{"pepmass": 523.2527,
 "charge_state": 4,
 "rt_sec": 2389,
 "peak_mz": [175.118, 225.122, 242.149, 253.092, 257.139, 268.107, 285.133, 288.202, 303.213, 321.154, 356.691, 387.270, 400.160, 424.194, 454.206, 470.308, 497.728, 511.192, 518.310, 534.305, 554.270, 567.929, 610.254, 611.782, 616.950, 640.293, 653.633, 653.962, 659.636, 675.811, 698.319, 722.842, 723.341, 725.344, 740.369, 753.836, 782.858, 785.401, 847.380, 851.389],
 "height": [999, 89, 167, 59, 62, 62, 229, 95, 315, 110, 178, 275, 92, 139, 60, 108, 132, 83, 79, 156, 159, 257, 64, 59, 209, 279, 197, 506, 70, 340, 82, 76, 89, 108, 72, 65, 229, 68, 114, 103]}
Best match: LQFHDVAGDIFHQQC(+47.98)KR [90%]
Modified residues: trioxidation on C15
Elemental formula: C90H136N28O28S
Theoretical neutral mass: 2088.9800 Da
Bond coverage: 14 of 16
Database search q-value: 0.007
Species: Homo sapiens
Neutral mass: 2088.982 Da
Residues the ladder does not order: H12-Q14
Identified fragments: 175.118 -> y1, 675.811 -> y11^2+, 303.213 -> y2, 640.293 -> y10^2+, 567.929 -> y14^3+, 285.133 -> FH internal, 782.858 -> y13^2+, 616.950 -> y15^3+, 242.149 -> b2, 554.270 -> y8^2+, 424.194 -> y6^2+, 497.728 -> y7^2+, 847.380 -> y6, 321.154 -> b5^2+, 725.344 -> y12^2+, 851.389 -> y14^2+, 400.160 -> FHD internal, 723.341 -> b6-NH3, 225.122 -> b2-NH3, 740.369 -> b6, 659.636 -> y16^3+, 257.139 -> FH-CO internal, 454.206 -> y3, 611.782 -> y9^2+, 253.092 -> HD internal

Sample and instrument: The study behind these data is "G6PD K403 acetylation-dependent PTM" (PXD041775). The sample analysed here came from Homo sapiens. Anti-Flag immunoprecipitation of G6PD, SDS-PAGE band excision, DTT/iodoacetamide, in-gel trypsin digestion, C18 desalting; nano reversed-phase LC (Reprosil, 60 min gradient), Q Exactive Plus positive mode, top-10 HCD. Sample details: strain: HEK293T; material: immunoprecipitated Flag-tagged G6PD (gel band); extract: anti-Flag immunoprecipitation, in-gel tryptic digest. The protease here was trypsin. The experiment used HCD for fragmentation.